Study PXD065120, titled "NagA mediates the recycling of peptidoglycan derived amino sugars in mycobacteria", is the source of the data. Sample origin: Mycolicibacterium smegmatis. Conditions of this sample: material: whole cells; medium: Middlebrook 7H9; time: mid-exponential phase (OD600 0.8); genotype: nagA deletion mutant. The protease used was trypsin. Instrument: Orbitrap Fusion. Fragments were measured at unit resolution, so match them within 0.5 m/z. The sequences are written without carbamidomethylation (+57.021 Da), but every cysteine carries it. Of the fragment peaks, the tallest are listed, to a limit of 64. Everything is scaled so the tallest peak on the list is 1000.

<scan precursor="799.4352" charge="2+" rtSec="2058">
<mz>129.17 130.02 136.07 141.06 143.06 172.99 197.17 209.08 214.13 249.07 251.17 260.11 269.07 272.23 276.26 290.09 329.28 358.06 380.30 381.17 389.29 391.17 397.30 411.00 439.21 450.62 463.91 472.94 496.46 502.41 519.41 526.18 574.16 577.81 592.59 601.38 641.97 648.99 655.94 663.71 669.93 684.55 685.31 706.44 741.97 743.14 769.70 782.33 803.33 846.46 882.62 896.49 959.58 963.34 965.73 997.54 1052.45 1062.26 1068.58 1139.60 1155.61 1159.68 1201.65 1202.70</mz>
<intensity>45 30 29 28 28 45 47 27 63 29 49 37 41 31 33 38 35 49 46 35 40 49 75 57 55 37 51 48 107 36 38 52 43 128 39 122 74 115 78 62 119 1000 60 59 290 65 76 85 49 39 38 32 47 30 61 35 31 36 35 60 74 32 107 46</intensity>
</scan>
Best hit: GIMHGHGGVLIEHLK
Confidence in the match: very strong
Other contenders: none close
Mods: none
Theoretical neutral mass: 1596.8559 Da
Explained intensity: 25%
Bond coverage: 9 of 14
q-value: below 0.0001
Precursor neutral mass: 1596.856 Da
Stretches of unproven order: G1-M3, G7-V9, L14-K15
Annotation:
129.17,y1-H2O
143.06,a2
260.11,y2
380.30,y3-NH3
397.30,y3
439.21,b4
496.46,b5
526.18,y4
601.38,b12^2
648.99,y12^2
669.93,b13^2
846.46,b9
959.58,b10
965.73,y9
1159.68,y11
1201.65,b12
1202.70,b12+i